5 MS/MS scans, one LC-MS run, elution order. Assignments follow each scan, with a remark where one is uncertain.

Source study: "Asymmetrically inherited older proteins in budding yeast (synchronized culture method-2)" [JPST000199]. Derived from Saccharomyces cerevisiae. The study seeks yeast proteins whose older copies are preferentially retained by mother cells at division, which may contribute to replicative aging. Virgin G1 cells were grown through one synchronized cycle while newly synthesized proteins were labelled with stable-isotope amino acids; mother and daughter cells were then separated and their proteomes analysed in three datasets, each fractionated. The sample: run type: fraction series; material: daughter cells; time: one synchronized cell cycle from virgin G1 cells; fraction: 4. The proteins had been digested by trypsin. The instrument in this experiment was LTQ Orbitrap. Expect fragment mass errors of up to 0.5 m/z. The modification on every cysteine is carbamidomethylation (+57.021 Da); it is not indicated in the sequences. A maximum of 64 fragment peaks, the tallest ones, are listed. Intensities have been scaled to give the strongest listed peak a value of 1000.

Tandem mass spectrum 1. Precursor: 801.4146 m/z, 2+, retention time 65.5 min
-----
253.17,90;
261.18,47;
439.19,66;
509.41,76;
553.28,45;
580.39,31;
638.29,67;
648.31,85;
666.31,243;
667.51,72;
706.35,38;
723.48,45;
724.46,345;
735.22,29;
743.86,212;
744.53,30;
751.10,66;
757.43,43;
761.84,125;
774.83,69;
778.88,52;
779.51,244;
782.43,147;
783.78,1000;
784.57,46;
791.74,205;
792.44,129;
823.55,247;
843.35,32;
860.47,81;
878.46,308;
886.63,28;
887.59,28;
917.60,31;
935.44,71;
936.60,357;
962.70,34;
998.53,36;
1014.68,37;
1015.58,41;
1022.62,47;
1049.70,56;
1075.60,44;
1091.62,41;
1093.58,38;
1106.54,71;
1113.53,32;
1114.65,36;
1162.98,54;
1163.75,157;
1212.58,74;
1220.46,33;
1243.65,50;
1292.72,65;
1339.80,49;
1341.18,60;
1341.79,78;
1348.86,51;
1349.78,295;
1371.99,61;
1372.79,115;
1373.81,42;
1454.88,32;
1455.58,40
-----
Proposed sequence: DHGEGGIIVGSALENK(+6) (99%)
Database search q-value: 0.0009
Protein's organism: Saccharomyces cerevisiae
Peak identities: 253.17 [b2+], 439.19 [b4+], 509.41 [y4+], 553.28 [b6+], 580.39 [y5+], 638.29 [a7+], 648.31 [b7-H2O+], 666.31 [b7+], 706.35 [y7-H2O+], 724.46 [y7+], 743.86 [y15++], 779.51 [b8+], 792.44 [prec-H2O++], 823.55 [y8+], 860.47 [b9-H2O+], 878.46 [b9+], 917.60 [b10-H2O+], 935.44 [b10+], 936.60 [y9+], 1022.62 [b11+], 1049.70 [y10+], 1075.60 [b12-H2O+], 1093.58 [b12+], 1163.75 [y12+], 1292.72 [y13+], 1349.78 [y14+]

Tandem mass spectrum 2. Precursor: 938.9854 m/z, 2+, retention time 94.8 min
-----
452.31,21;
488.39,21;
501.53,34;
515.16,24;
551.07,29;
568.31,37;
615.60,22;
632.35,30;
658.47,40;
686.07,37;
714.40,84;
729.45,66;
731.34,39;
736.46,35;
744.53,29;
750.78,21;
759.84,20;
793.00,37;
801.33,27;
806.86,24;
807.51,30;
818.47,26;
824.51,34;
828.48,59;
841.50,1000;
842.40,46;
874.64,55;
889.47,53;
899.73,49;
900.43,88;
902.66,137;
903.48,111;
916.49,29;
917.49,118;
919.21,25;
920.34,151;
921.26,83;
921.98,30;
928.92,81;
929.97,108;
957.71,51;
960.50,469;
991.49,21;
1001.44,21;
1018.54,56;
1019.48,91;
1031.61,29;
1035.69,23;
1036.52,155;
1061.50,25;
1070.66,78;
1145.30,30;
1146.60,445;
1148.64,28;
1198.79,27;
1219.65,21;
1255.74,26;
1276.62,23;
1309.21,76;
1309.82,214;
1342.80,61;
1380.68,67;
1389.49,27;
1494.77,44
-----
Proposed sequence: VPDANAYWLPNENVIR(+6) (90%)
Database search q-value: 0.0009
Protein's organism: Saccharomyces cerevisiae
Peak identities: 551.07 [b6-NH3+], 568.31 [b6+], 714.40 [b7-NH3+], 731.34 [b7+], 900.43 [b8-NH3+], 917.49 [b8+], 929.97 [prec-H2O++], 960.50 [y8+], 1146.60 [y9+], 1309.82 [y10+], 1380.68 [y11+], 1494.77 [y12+]

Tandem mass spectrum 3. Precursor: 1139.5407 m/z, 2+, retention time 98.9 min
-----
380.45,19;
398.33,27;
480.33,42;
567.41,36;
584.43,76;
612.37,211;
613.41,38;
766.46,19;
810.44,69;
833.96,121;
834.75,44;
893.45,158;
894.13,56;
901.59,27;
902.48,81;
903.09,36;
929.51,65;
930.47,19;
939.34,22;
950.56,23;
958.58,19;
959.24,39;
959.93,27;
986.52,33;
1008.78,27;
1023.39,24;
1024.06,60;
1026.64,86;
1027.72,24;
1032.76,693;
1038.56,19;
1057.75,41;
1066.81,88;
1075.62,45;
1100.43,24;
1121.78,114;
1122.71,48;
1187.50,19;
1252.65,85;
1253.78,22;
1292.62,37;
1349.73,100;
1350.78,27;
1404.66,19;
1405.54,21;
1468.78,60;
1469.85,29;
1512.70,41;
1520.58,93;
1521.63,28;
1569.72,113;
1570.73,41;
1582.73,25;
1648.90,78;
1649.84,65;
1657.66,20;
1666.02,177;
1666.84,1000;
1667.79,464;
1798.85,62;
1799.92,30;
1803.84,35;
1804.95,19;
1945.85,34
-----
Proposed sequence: VDFIHPGYGFLSENSEFADK(+6) (90%)
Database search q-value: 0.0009
Peak identities: 567.41 [b10++], 584.43 [a5+], 612.37 [b5+], 613.41 [b5+ iso1], 766.46 [b7+], 833.96 [y15++], 893.45 [y16-H2O++], 901.59 [a8+], 902.48 [y16++], 929.51 [b8+], 930.47 [b8+ iso1], 958.58 [a9+], 959.24 [y17++], 986.52 [b9+], 1032.76 [y18++], 1292.62 [y11+], 1349.73 [y12+], 1350.78 [y12+ iso1], 1512.70 [y13+], 1569.72 [y14+], 1570.73 [y14+ iso1], 1648.90 [y15-H2O+], 1666.84 [y15+], 1667.79 [y15+ iso1], 1803.84 [y16+], 1804.95 [y16+ iso1]

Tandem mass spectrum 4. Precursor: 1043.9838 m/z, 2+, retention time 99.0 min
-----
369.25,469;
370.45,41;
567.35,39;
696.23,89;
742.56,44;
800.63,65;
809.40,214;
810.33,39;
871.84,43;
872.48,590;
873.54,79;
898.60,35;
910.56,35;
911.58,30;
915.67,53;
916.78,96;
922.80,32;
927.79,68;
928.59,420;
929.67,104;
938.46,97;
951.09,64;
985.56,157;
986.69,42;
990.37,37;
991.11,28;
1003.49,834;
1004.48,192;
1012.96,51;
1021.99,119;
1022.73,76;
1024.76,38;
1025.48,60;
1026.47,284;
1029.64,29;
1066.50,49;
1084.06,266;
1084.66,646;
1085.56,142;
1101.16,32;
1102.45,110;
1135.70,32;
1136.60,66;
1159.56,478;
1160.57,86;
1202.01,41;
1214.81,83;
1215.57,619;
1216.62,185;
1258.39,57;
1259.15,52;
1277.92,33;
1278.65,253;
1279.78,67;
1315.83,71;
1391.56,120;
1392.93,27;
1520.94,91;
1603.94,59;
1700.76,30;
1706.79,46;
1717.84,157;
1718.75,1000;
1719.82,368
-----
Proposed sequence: no peptide assigned

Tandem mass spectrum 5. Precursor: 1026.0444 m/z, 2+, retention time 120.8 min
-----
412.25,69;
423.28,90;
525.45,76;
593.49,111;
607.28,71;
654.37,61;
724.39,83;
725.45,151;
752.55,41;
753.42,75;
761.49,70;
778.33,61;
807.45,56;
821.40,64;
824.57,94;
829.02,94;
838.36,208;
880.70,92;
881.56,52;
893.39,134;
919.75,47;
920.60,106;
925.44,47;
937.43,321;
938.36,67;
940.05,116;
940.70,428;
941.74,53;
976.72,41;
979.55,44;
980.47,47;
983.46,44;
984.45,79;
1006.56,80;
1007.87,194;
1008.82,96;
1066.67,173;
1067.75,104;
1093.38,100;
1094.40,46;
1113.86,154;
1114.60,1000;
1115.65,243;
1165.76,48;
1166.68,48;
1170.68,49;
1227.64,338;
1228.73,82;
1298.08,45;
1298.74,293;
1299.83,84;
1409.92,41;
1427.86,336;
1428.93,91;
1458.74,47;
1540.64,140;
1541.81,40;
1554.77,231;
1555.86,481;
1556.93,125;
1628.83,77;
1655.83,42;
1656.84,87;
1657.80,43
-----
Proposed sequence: VPANEIEAISSPLMGIFEK(+6) (90%)
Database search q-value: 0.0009
Protein's organism: Saccharomyces cerevisiae
Peak identities: 412.25 [y3-NH3+], 525.45 [y4-NH3+], 607.28 [b6-NH3+], 725.45 [a7+], 753.42 [b7+], 807.45 [b8-NH3+], 824.57 [b8+], 920.60 [b9-NH3+], 937.43 [b9+], 938.36 [b9+ iso1], 940.70 [y8+], 941.74 [y8+ iso1], 976.72 [y18++], 1006.56 [b10-H2O+], 1093.38 [b11-H2O+], 1114.60 [y10+], 1115.65 [y10+ iso1], 1227.64 [y11+], 1228.73 [y11+ iso1], 1298.74 [y12+], 1299.83 [y12+ iso1], 1409.92 [y13-H2O+], 1427.86 [y13+], 1428.93 [y13+ iso1], 1540.64 [y14+], 1541.81 [y14+ iso1]